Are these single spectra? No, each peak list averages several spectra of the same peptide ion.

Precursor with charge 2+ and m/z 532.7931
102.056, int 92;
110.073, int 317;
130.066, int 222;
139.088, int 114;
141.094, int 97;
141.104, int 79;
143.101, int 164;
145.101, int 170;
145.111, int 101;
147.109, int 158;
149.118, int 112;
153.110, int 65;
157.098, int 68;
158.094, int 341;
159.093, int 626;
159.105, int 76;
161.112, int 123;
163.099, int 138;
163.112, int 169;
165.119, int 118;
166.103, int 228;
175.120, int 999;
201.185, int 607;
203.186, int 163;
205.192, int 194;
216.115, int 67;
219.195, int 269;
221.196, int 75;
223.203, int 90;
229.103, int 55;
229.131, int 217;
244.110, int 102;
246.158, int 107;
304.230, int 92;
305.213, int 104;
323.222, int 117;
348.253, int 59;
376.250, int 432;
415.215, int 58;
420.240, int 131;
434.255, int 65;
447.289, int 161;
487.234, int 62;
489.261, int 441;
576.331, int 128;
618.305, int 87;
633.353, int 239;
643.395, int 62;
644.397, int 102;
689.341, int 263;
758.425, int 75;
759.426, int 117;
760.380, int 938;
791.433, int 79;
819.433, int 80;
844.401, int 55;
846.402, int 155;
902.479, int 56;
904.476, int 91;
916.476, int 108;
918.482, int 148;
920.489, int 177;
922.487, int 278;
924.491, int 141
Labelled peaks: y_1 (175.120), y_2 (246.158), y_4 (489.261), y_5 (618.305), y_6 (689.341), b_1 (376.250), b_2 (447.289), b_3 (576.331), b_4 (633.353), b_5 (819.433), y_1-NH3 (158.094), y_2-NH3 (229.131), y_3-NH3 (415.215), a_1 (348.253), a_5 (791.433), imm E (102.056), imm W (159.093), intact tag (305.213)
Proposed sequence: [+304.2054]-AAEGWAR (99%)
Stretches of unproven order: none

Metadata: Derived from Escherichia coli. Fragmented using HCD.